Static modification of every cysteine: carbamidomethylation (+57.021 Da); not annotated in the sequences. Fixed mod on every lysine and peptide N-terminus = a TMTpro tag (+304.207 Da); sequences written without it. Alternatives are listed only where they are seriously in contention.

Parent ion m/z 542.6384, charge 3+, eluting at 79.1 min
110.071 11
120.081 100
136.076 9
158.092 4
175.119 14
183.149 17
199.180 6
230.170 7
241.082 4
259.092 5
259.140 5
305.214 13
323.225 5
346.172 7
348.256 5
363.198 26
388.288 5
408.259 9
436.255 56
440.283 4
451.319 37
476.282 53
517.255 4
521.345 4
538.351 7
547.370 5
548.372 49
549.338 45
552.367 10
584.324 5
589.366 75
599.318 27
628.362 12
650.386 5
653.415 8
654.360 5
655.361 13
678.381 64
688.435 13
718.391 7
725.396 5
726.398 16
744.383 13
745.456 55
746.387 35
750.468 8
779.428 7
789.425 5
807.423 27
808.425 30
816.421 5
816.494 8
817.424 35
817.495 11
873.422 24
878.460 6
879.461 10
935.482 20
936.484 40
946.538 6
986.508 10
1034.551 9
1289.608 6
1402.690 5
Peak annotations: 120.081: imm(F) | 136.076: imm(Y) | 305.214: tag ion | 408.259: a1 | 436.255: b1 | 451.319: y1 | 548.372: y2 | 599.318: b2 | 718.391: a3 | 746.387: b3 | 789.425: a4 | 817.424: b4
Assignment: MYFAFNPK
Assignment confidence: very strong
Other contenders: none in contention
Molecular formula: C66[13C]14H118N12[15N]4O17S | Calculated mass: 1624.8933 Da | From protein: Insulin-like growth factor 1 receptor (Igf1r, P24062) | Residues: 447-454 | Precursor neutral mass: 1624.893 Da

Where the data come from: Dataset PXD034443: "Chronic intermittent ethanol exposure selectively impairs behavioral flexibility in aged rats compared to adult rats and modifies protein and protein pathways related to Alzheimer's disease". Sample from Rattus norvegicus. Sample details: material: hippocampus; time: young adult (8 weeks old at start); tmt mix: ethanol gavage and water gavage rats; fraction: 24. The peptides come from proteins digested with trypsin. Source instrument: Q Exactive HF.